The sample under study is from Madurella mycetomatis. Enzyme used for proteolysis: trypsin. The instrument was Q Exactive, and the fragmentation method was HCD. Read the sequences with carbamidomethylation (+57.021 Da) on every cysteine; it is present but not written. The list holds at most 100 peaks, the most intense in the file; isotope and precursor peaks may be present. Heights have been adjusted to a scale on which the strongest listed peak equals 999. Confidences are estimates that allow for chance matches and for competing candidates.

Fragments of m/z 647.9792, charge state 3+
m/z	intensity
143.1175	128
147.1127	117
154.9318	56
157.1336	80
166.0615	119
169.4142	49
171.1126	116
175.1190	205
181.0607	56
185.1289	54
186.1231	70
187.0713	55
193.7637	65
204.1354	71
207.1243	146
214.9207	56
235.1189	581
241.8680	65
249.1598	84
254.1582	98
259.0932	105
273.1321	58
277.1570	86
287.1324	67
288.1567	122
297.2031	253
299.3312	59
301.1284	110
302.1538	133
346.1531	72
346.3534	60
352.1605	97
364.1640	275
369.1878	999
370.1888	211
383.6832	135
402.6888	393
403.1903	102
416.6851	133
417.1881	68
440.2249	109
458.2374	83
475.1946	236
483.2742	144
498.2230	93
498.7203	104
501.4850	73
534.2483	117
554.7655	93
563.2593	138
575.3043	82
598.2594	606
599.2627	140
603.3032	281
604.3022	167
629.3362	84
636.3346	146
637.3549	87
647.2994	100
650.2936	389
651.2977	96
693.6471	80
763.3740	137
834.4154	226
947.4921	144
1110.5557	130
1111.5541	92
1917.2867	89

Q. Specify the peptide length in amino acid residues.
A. Residue count: 17.

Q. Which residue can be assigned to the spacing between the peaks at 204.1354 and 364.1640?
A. The residue matching the gap of 160.0286 is cysteine (C) with carbamidomethylation, residue mass 160.0306.

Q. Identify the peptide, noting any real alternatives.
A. NDPRDPHYLAISAQCGK
P(correct): 99%

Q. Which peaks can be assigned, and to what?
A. y1 (147.1127), y2-H2O (186.1231), y2 (204.1354), internal-SAQ (287.1324), y3-H2O (346.1531), y3 (364.1640), internal-DPR (369.1878), internal-DPR isotope (370.1888), b7++ (416.6851), b7++ isotope (417.1881), y4-NH3 (475.1946), b8++ (498.2230), b8++ isotope (498.7203), b9++ (554.7655), y5 (563.2593), b5 (598.2594), b5 isotope (599.2627), internal-PRDPH (603.3032), internal-PRDPH isotope (604.3022), y6 (650.2936), y6 isotope (651.2977), y7 (763.3740), y8 (834.4154), y9 (947.4921), y10 (1110.5557), y10 isotope (1111.5541)